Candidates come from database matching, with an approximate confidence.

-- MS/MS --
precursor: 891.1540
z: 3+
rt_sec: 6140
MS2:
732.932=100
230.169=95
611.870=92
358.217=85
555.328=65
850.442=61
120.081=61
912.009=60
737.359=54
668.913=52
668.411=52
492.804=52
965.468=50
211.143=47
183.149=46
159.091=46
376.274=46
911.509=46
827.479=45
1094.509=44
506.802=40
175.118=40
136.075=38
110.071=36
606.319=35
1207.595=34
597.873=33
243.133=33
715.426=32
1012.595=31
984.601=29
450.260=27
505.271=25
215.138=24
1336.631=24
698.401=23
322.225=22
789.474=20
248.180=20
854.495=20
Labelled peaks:
- b11++, 732.932
- whole tag, 230.169
- b9++, 611.870
- b4++, 358.217
- b8++, 555.328
- y8, 850.442
- b14++ M+1, 912.009
- y7, 737.359
- b10++ M+1, 668.913
- b10++, 668.411
- y9, 965.468
- int LP, 211.143
- int LP-CO, 183.149
- b14++, 911.509
- y10, 1094.509
- b7++, 506.802
- y1, 175.118
- y6, 606.319
- y11, 1207.595
- int LE, 243.133
- b4, 715.426
- b7, 1012.595
- a7, 984.601
- b6++, 450.260
- y5, 505.271
- int LE-CO, 215.138
- y12, 1336.631
- b4-NH3, 698.401
- b12++, 789.474
Candidate: [TMT6plex]-TLRDPSLPLLELQ[Deamidated]DIMTSVSGR (prob. 0.99)
Modified residues: a TMT 6/10/11-plex tag on the N-terminus and deamidation on Q13; Formula: C113[13C]4H200N29[15N]O38S; Calculated mass: 2670.4465 Da; Mass error: -2.4 ppm; Bond coverage: 14 of 21; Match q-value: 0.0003; Species: Mus musculus; Measured neutral mass: 2670.440 Da; Order taken from the database: T1-D4, P5-S6, S18-G21

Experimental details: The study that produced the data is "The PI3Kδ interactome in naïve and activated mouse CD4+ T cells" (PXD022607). In terms of species, the sample is from Mus musculus. Experimental condition: material: CD4+ T cell blasts; extract: streptavidin affinity purification; mixed: p110δ-AviTag vs control pull-down, unstimulated vs TCR-stimulated. Enzyme used for proteolysis: trypsin. The instrument was Q Exactive Plus, and the fragmentation method was HCD.